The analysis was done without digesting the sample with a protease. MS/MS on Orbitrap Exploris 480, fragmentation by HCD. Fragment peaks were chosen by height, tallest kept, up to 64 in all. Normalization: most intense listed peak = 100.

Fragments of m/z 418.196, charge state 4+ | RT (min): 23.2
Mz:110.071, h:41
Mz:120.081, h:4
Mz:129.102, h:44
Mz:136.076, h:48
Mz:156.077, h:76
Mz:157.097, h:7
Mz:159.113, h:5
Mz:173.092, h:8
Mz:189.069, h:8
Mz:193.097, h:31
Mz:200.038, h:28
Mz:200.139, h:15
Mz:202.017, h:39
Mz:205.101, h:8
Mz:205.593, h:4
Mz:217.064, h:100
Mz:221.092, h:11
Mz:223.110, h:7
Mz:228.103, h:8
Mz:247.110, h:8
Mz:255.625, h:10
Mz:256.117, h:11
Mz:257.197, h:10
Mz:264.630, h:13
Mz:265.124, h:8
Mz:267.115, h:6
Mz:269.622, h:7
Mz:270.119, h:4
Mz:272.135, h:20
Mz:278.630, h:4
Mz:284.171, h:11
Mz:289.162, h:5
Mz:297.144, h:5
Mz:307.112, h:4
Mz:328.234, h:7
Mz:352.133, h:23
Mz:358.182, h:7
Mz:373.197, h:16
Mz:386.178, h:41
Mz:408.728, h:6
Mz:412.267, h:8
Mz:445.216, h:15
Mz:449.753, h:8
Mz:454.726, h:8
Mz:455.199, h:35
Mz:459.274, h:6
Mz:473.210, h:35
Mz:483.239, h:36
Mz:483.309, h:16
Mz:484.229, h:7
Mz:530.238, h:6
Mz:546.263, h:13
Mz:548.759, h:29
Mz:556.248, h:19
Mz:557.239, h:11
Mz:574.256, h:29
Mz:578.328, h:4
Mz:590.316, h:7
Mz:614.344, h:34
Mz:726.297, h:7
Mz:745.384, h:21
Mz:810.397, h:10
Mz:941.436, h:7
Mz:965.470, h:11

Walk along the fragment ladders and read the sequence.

Neutral mass 1668.755 Da (precursor m/z 418.196, 4+).

Starting from water plus a proton (19.018), the y series reads from the C-terminus:
y1 156.077: +137.059 = H
y2 284.171: +128.094 = K
y3 412.267: +128.096 = K
y4 483.309: +71.042 = A
y5 614.344: +131.035 = M
y6 745.384: +131.040 = M
y8 965.470: +220.086 = tentatively G + Y, order unknown
Step from the final y ion to the whole peptide (MH+): 704.29 = an open gap

b ladder (N-terminus first), start = proton (1.007):
b2 272.135: +271.128 = tentatively D + R, order unknown
b3 386.178: +114.043 = N
b4 473.210: +87.032 = S
b5 574.256: +101.046 = T

Joining the ladders at b 574.256 and y 965.470: 131.04 = M

From these steps alone: [gap 271.128]NSTM[gap 220.086]MMAKKH.

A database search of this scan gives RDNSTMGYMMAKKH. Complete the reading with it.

Gap 271.128 -> RD (271.128)
Gap 220.086 -> GY (220.085)
The peptide's calculated mass is 1668.753 Da.

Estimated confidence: 0.99
Interpreted peaks: [(110.071, "immonium H"), (136.076, "immonium Y"), (156.077, "y1"), (189.069, "internal-MG"), (193.097, "internal-GY-CO"), (200.139, "internal-AK"), (221.092, "internal-GY"), (228.103, "b4-H2O 2+"), (257.197, "internal-KK"), (272.135, "b2"), (278.630, "b5-H2O 2+"), (284.171, "y2"), (328.234, "internal-AKK"), (352.133, "internal-MGY"), (358.182, "a3"), (373.197, "y6 2+"), (386.178, "b3"), (412.267, "y3"), (445.216, "a4"), (454.726, "y7 2+"), (455.199, "b4-H2O"), (459.274, "internal-MAKK"), (473.210, "b4"), (483.239, "y8 2+"), (483.309, "y4"), (546.263, "a5"), (548.759, "y9 2+"), (556.248, "b5-H2O"), (574.256, "b5"), (614.344, "y5"), (745.384, "y6"), (965.470, "y8")]